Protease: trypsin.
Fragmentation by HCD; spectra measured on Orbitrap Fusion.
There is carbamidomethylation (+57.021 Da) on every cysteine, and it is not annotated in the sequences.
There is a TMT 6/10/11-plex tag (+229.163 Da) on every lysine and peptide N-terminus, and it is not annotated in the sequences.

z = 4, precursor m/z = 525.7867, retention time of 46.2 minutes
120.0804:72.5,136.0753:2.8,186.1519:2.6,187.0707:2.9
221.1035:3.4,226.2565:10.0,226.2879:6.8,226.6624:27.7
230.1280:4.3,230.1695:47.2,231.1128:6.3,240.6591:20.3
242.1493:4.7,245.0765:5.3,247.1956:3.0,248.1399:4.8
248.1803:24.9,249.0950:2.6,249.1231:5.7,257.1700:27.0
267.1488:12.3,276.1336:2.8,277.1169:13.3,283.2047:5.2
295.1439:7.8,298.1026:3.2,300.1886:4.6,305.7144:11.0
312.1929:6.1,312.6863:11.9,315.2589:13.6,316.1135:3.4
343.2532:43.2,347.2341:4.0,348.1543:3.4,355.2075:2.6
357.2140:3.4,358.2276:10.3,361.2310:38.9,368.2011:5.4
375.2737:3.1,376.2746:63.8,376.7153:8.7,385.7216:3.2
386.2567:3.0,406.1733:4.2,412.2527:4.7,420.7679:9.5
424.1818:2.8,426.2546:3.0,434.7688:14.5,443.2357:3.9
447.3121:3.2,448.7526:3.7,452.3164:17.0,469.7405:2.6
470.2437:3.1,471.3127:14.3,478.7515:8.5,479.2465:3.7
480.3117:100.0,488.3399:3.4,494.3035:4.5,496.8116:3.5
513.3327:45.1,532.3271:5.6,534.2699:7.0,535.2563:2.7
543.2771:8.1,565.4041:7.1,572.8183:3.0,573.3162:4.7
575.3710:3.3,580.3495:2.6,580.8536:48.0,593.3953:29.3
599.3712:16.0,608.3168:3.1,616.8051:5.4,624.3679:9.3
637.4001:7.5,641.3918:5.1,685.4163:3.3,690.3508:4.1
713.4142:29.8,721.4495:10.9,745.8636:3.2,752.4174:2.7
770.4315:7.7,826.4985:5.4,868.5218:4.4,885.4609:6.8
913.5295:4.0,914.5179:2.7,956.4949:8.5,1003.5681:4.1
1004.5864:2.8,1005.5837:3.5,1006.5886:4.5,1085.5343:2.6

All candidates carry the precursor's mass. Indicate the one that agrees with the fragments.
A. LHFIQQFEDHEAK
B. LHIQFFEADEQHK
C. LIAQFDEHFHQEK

The answer is B, LHIQFFEADEQHK. In terms of matched b and y ions, the counts are 11 for A, 22 for B and 4 for C.

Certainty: 99%
Assigned peaks: {"120.0804": "imm F", "187.0707": "int. AD", "230.1695": "intact tag", "240.6591": "b2++", "242.1493": "int. IQ", "245.0765": "int. DE", "248.1399": "int. QF-CO", "249.1231": "int. FE-CO", "257.1700": "y2++", "267.1488": "int. FF-CO", "276.1336": "int. QF", "277.1169": "int. FE", "295.1439": "int. FF", "298.1026": "int. EAD-H2O", "312.6863": "y3-NH3++", "315.2589": "a1", "316.1135": "int. EAD", "343.2532": "b1", "348.1543": "int. FEA", "361.2310": "b4++", "376.2746": "y1", "376.7153": "y4-H2O++", "385.7216": "y4++", "426.2546": "b5-NH3++", "434.7688": "b5++", "443.2357": "y5++", "452.3164": "a2", "470.2437": "y6-NH3++", "478.7515": "y6++", "480.3117": "b2", "513.3327": "y2", "534.2699": "y7-H2O++", "543.2771": "y7++", "565.4041": "a3", "572.8183": "b7++", "593.3953": "b3", "616.8051": "y8++", "624.3679": "y3-NH3", "641.3918": "y3", "721.4495": "b4", "745.8636": "y10-NH3++", "752.4174": "y4-H2O", "770.4315": "y4", "868.5218": "b5", "885.4609": "y5", "956.4949": "y6", "1085.5343": "y7"}